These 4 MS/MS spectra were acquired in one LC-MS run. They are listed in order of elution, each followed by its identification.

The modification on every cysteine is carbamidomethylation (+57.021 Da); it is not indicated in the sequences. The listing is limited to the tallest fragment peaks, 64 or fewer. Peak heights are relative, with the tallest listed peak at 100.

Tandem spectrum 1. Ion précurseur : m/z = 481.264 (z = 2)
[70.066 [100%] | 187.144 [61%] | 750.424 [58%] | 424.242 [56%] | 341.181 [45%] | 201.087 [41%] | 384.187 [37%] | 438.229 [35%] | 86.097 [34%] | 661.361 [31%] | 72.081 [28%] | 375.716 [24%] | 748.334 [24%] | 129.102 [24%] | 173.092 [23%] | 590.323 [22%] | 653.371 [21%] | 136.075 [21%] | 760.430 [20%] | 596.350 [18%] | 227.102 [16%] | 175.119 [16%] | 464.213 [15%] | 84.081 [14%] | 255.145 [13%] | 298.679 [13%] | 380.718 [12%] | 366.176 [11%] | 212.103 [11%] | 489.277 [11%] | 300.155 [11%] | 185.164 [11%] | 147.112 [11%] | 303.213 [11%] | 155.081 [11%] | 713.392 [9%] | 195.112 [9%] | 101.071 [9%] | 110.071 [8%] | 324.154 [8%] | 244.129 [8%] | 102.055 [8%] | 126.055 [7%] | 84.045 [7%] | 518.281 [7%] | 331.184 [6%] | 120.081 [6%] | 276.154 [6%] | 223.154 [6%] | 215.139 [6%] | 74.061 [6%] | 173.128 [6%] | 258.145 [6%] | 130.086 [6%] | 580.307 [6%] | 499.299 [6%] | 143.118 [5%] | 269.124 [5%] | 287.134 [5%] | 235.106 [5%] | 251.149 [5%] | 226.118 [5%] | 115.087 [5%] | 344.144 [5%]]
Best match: GGPPGPPINR
Confidence: almost certain
Also possible: none found
Theoretical neutral mass: 960.5141 Da
Intensity explained: 34%
Bond coverage: 6 of 9
Measured neutral mass: 960.513 Da
Residues the ladder does not order: P7-N9
Fragment matches: 70.066 = immonium P, 86.097 = immonium L/I, 175.119 = y1, 212.103 = b3, 298.679 = y5++, 366.176 = b5, 375.716 = y7++, 424.242 = y8++, 499.299 = y4, 596.350 = y5, 653.371 = y6, 750.424 = y7

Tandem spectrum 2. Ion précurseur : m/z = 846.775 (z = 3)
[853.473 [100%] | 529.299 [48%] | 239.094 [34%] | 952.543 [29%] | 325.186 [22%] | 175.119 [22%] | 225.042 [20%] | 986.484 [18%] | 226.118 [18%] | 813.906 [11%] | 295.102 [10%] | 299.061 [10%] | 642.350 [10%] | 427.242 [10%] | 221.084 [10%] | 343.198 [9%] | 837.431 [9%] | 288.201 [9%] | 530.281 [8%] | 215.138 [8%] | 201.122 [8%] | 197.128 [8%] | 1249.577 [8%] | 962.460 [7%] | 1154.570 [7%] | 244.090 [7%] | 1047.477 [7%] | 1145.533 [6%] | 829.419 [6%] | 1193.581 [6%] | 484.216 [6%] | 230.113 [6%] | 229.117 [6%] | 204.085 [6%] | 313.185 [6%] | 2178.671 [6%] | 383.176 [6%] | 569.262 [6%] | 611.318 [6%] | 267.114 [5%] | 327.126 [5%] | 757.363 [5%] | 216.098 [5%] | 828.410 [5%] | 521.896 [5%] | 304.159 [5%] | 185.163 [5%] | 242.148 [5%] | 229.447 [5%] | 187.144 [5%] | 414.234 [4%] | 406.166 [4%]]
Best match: LTQADISEQPAMTTVVPQVPTSPK
Confidence: highly likely
Also possible: none found
Theoretical neutral mass: 2537.3047 Da
Intensity explained: 53%
Bond coverage: 9 of 23
Measured neutral mass: 2537.303 Da
Residues the ladder does not order: L1-T2, D5-I6, S7-Q9, P10-A11, M12-V15, P17-V19, P20-K24
Fragment matches: 187.144 = a2, 197.128 = b2-H2O, 201.122 = IS internal, 215.138 = b2, 226.118 = QP internal, 229.117 = DI internal, 230.113 = TQ internal, 313.185 = y3-H2O, 325.186 = b3-H2O, 343.198 = b3, 414.234 = b4, 427.242 = y8++, 529.299 = y5, 642.350 = b6, 853.473 = y8, 952.543 = y9, 986.484 = b9, 1154.570 = b11

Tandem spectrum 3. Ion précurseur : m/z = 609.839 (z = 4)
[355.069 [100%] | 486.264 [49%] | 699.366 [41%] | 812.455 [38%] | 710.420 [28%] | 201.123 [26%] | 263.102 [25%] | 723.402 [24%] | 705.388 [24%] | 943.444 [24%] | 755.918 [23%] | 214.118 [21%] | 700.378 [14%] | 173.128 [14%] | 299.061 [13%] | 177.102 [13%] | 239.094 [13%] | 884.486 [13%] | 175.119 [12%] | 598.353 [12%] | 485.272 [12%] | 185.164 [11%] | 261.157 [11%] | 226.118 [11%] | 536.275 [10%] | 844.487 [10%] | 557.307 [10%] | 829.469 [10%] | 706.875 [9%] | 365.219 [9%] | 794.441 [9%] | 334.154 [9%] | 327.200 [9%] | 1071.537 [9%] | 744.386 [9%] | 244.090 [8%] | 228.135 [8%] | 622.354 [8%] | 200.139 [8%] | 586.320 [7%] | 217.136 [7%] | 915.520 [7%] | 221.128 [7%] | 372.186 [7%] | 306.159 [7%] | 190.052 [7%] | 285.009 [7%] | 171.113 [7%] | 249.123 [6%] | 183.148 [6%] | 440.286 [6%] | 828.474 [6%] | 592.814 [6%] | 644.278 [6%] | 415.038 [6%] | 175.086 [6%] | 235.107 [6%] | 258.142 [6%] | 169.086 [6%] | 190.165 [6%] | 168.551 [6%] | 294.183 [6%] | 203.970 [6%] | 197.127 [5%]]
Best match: (ac)-ATLKDQLIVDLLKEEQAPQNK
Confidence: highly likely
Also possible: none found
Theoretical neutral mass: 2435.3272 Da
Intensity explained: 27%
Bond coverage: 9 of 20
Measured neutral mass: 2435.327 Da
Residues the ladder does not order: A1-Q6, I8-V9, D10-L11, E14-Q16, P18-Q19, N20-K21
Fragment matches: 261.157 = y2, 372.186 = y3-NH3, 485.272 = LKDQ internal, 486.264 = y4, 536.275 = y9++, 557.307 = y5, 592.814 = y10++, 699.366 = b6, 706.875 = y12++, 794.441 = b7-H2O, 812.455 = b7, 943.444 = y8, 1071.537 = y9

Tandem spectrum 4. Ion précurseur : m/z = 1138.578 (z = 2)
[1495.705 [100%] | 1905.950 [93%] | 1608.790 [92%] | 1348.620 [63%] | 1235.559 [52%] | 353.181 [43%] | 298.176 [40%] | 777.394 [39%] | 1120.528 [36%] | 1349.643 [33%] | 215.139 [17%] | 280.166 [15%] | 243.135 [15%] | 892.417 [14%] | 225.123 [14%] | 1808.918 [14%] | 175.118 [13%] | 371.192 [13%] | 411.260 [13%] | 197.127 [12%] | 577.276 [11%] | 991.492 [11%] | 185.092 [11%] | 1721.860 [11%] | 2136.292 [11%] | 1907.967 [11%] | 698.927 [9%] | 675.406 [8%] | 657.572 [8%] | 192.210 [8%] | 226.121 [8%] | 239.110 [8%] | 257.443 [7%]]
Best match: ELQPSIIFIDEVDSLLCER
Confidence: almost certain
Also possible: none found
Theoretical neutral mass: 2275.1406 Da
Intensity explained: 86%
Bond coverage: 14 of 18
Measured neutral mass: 2275.141 Da
Residues the ladder does not order: E1-L2, S14-L15, L16-E18
Fragment matches: 175.118 = y1, 185.092 = PS internal, 215.139 = a2, 225.123 = b2-H2O, 243.135 = b2, 280.166 = PSI-H2O internal, 298.176 = PSI internal, 353.181 = b3-H2O, 371.192 = b3, 411.260 = PSII internal, 577.276 = y4, 777.394 = y6, 892.417 = y7, 991.492 = y8, 1120.528 = y9, 1235.559 = y10, 1348.620 = y11, 1495.705 = y12, 1608.790 = y13, 1721.860 = y14, 1808.918 = y15, 1905.950 = y16

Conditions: In terms of species, the sample is from Mus musculus. The study asks how loss of the adaptor protein GRB2 in microglia affects brain development and cerebrospinal fluid homeostasis. Whole brains from control (Grb2 fl/fl) mice and hydrocephalic mice with microglia-specific Grb2 deletion (Cx3cr1-Cre Grb2 fl/fl) were compared by label-free proteomics. Recorded for this sample: material: whole brain; genotype: microglia-specific Grb2 knockout (Cx3cr1-Cre Grb2 fl/fl); health: hydrocephalus. The peptides come from proteins digested with trypsin. Acquisition details: instrument Q Exactive Plus, fragmentation HCD.